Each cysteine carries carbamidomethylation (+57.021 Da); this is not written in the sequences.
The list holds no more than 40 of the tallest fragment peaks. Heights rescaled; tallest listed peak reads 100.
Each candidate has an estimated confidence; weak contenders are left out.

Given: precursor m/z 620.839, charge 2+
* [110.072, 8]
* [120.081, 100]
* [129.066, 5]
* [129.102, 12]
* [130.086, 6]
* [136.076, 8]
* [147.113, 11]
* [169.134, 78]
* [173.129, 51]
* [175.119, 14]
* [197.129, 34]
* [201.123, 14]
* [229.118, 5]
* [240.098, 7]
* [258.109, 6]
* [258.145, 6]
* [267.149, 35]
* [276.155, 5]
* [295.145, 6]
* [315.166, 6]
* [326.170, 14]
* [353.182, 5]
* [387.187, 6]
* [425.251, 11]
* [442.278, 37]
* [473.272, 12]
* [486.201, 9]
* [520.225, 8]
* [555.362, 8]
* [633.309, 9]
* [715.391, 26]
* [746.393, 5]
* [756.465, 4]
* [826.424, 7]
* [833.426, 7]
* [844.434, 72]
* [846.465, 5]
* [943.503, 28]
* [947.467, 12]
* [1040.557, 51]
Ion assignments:
169.134	int(PV-CO)
173.129	a2
175.119	y1
197.129	int(PV)
201.123	b2
229.118	int(VE)
326.170	int(PVE)
425.251	y4-NH3
442.278	y4
486.201	int(PVEC)
555.362	y5
715.391	y6
826.424	y7-H2O
844.434	y7
943.503	y8
1040.557	y9
Peptide candidates:
- SIPVECIPGLR (weak)
- SLPVECIPGLR (weak)
Observed mass: 1239.663 Da

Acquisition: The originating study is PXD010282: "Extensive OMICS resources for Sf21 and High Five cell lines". Species listed for the study: Spodoptera frugiperda and Trichoplusia ni. Conditions of this sample: strain: Sf21; material: cells; extract: tryptic peptides, high pH reversed-phase prefractionated; method: MaxQuant Andromeda peak list, HCD FTMS. Proteins were digested with trypsin. The peak lists were processed by MaxQuant, which moves fragments of known charge to their 1+ m/z.